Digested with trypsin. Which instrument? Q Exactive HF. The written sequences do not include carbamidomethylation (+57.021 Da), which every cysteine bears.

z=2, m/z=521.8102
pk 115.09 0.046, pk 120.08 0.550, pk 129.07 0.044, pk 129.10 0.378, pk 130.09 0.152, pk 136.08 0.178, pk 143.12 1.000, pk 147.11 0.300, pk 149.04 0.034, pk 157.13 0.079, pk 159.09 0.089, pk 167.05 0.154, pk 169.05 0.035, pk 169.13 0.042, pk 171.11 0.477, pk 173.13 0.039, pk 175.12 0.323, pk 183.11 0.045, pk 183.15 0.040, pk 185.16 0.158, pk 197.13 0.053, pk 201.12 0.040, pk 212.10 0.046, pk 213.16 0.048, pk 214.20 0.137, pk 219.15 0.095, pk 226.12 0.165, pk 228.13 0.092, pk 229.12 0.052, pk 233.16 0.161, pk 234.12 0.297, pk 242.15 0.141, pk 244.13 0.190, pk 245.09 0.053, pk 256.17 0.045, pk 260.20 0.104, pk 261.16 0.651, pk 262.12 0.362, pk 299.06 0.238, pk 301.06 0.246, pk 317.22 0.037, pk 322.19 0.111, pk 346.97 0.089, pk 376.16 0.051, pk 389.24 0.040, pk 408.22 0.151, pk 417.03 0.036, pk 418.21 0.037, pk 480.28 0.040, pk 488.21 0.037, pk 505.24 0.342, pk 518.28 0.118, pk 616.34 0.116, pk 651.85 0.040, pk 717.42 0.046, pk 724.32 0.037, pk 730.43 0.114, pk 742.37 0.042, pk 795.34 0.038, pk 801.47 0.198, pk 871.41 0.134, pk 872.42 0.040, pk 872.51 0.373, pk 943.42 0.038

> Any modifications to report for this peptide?
Negative.

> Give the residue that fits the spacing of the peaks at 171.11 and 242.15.
The separation is 71.04, consistent with alanine (A) at residue mass 71.04.

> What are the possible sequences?
AVAALVEELK [99%]

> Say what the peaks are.
129.10 = y(1)-H2O; 130.09 = y(1)-NH3; 143.12 = a(2); 147.11 = y(1); 171.11 = b(2); 242.15 = b(3); 256.17 = int. AAL; 260.20 = y(2); 389.24 = y(3); 518.28 = y(4); 730.43 = y(6); 801.47 = y(7); 872.51 = y(8)

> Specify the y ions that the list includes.
y1, y2, y3, y4, y6, y7 and y8.